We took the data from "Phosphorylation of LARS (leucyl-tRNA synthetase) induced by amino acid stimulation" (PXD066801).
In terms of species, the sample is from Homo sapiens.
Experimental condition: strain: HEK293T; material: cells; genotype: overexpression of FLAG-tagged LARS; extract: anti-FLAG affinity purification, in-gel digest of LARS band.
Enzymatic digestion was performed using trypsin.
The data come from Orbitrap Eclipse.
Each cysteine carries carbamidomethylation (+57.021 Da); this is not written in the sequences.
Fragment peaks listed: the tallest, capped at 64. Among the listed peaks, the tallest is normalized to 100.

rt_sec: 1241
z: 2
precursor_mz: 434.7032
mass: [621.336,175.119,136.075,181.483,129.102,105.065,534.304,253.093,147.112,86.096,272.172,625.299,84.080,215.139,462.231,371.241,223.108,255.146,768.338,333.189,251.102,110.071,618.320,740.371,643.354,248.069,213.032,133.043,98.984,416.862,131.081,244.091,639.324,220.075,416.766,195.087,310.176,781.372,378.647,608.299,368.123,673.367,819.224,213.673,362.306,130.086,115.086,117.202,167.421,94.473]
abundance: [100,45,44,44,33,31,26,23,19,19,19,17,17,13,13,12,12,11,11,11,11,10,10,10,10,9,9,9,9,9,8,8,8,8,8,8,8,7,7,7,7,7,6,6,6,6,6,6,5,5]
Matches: {"SCSYVPR": 0.99}
Formula: C36H57N11O12S
Calculated monoisotopic mass: 867.3909 Da
Precursor error: +1.1 ppm
Explained intensity: 39%
Neutral mass: 867.392 Da
Identified fragments:
175.119	y_1
272.172	y_2
371.241	y_3
534.304	y_4
621.336	y_5
781.372	y_6
248.069	b_2
255.146	y_2-NH3
220.075	a_2
133.043	immonium C(cam)
136.075	immonium Y